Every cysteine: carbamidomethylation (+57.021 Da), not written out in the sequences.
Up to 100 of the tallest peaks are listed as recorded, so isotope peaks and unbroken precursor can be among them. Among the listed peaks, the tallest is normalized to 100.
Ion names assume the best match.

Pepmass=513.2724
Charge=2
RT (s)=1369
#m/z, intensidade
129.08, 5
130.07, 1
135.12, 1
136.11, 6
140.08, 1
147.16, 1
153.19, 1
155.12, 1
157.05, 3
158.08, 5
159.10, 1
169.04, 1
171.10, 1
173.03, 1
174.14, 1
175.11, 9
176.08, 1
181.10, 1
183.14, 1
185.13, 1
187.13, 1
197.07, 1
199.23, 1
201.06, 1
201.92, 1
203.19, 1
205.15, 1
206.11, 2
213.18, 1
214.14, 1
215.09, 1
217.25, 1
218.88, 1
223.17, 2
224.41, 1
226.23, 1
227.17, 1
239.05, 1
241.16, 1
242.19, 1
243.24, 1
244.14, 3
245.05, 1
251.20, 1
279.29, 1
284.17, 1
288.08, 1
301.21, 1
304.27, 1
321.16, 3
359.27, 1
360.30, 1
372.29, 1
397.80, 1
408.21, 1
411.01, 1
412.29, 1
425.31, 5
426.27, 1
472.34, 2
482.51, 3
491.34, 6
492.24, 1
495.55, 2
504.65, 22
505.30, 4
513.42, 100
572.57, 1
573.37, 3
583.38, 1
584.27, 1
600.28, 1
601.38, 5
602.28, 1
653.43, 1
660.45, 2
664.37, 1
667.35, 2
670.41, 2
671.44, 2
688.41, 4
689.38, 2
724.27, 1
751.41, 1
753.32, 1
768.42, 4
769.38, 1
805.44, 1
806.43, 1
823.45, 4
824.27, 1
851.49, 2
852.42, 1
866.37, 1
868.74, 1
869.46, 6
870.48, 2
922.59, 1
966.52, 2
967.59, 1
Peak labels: 129.08 [a1] | 136.11 [imm Y] | 158.08 [y1-NH3] | 175.11 [y1] | 241.16 [b2-NH3] | 321.16 [y2-NH3] | 359.27 [b3] | 408.21 [y3-NH3] | 425.31 [y3] | 426.27 [y3 isotope] | 472.34 [b4] | 504.65 [p-H2O++] | 573.37 [a5] | 583.38 [b5-H2O] | 584.27 [b5-NH3] | 601.38 [b5] | 602.28 [b5 isotope] | 660.45 [a6] | 667.35 [y5] | 670.41 [b6-H2O] | 671.44 [b6-NH3] | 688.41 [b6] | 689.38 [b6 isotope] | 768.42 [y6] | 769.38 [y6 isotope] | 823.45 [a7] | 851.49 [b7] | 869.46 [y7] | 870.48 [y7 isotope]
First choice: RTTLESYR
ID confidence: confident, 99%
Calculated mass: 1024.5302 Da
Precursor error: +0.1 ppm
Source protein: Prolyl oligopeptidase family protein (MSMEG_0899, A0QQW4)
Neutral mass: 1024.530 Da
Residues whose order the peaks leave open: none

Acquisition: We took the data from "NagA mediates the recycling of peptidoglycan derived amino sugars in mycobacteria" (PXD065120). The sample under study is from Mycolicibacterium smegmatis. Sample conditions: material: whole cells; medium: Middlebrook 7H9; time: mid-exponential phase (OD600 0.8); genotype: wild type. The digest was prepared with trypsin. The spectra were recorded on Orbitrap Fusion. Fragment masses are of low resolution, good to about 0.5 m/z.